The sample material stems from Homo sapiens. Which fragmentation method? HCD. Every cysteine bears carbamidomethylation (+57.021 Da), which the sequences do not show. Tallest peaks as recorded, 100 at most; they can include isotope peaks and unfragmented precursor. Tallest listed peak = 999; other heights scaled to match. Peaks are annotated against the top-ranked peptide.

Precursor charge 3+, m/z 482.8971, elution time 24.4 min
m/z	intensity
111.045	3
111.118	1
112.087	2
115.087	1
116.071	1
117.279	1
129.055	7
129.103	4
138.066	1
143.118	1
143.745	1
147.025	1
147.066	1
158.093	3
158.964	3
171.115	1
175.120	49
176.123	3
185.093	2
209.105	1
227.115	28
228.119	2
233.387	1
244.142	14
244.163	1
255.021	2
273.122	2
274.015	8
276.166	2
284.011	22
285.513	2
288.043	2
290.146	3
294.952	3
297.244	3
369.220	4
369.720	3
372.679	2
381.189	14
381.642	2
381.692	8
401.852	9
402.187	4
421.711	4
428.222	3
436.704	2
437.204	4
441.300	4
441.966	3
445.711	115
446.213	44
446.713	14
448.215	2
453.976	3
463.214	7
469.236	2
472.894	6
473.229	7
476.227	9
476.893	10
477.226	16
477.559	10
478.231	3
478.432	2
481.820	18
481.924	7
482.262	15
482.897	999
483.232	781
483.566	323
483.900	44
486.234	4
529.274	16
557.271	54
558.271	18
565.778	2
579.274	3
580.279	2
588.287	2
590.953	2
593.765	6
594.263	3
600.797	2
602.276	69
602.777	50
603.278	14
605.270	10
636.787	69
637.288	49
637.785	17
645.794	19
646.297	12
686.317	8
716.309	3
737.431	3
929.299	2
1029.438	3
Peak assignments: 175.120 = y1 +R; 290.146 = y2 +D; 476.227 = y3 +W; 605.270 = y4 +E; 381.189 = y5^2 +R; 445.711 = y6^2 +E; 602.276 = y9^2 +PSE; 401.852 = y9^3; 244.142 = b2 +SR; 428.222 = b4 +PS; 557.271 = b5 +E; 686.317 = b6 +E; 421.711 = b7^2 +R; 486.234 = b8^2 +E; 579.274 = b9^2 +W; 636.787 = b10^2 +D; 158.093 = y1-NH3; 273.122 = y2-NH3; 372.679 = y5-NH3^2; 436.704 = y6-H2O^2; 593.765 = y9-NH3^2; 227.115 = b2-NH3; 529.274 = a5; 476.893 = p-H2O^3; 477.226 = p-NH3^3; 482.897 = p^3; 185.093 = internal-PS; 112.087 = imm. R-NH3; 176.123 = y1 M+1; 228.119 = b2-NH3 M+1; 381.692 = y5^2 M+1; 402.187 = y9^3 M+1; 446.213 = y6^2 M+1; 446.713 = y6^2 M+2; 477.559 = p-NH3^3 M+1; 483.232 = p^3 M+1; 483.566 = p^3 M+2; 483.900 = p^3 M+3; 558.271 = b5 M+1; 594.263 = y9-NH3^2 M+1; 602.777 = y9^2 M+1; 603.278 = y9^2 M+2; 637.288 = b10^2 M+1; 637.785 = b10^2 M+2
Proposed peptide: SRPSEEREWDR (confidence 99%)
Cleavages seen: 8 of 10; Protein match: Eukaryotic translation initiation factor 3 subunit A (EIF3A, Q14152); Position in protein: 1195-1205; Precursor neutral mass: 1445.669 Da